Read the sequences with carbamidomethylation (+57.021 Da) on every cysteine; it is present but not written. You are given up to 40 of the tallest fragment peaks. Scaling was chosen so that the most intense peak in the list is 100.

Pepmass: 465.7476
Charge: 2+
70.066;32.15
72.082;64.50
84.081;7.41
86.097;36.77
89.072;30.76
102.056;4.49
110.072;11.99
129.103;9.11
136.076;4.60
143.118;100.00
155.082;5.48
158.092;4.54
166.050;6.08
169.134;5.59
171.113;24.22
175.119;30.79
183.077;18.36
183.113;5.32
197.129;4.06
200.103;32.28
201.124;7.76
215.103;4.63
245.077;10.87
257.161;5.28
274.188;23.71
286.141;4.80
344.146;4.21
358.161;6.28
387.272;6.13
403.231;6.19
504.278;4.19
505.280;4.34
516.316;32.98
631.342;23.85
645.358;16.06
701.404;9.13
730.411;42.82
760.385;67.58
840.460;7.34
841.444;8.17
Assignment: AVDELEVR (confidence 99%)
Modified residues: none
Chemical formula: C39H67N11O15
Monoisotopic mass: 929.4818 Da
Bonds covered: 6 of 7
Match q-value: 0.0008
Observed mass: 929.481 Da
Stretches of unproven order: A1-V2
Annotated peaks: a2 = 143.118, y6 = 760.385, immonium V = 72.082, immonium L/I = 86.097, y4 = 516.316, y1 = 175.119, b2 = 171.113, y2 = 274.188, y5 = 645.358, internal-DE = 245.077, y7-H2O = 841.444, internal-DEL = 358.161, y3 = 403.231, y2-NH3 = 257.161, b3 = 286.141, internal-VD = 215.103, y1-NH3 = 158.092, immonium E = 102.056, internal-VDE = 344.146

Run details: Source organism: Streptomyces rimosus subsp. rimosus. Experimental condition: material: cells. Proteins were proteolysed with trypsin. The instrument used was Q Exactive HF. Processing: isotope clusters collapsed and converted to charge 1; other peaks left as measured.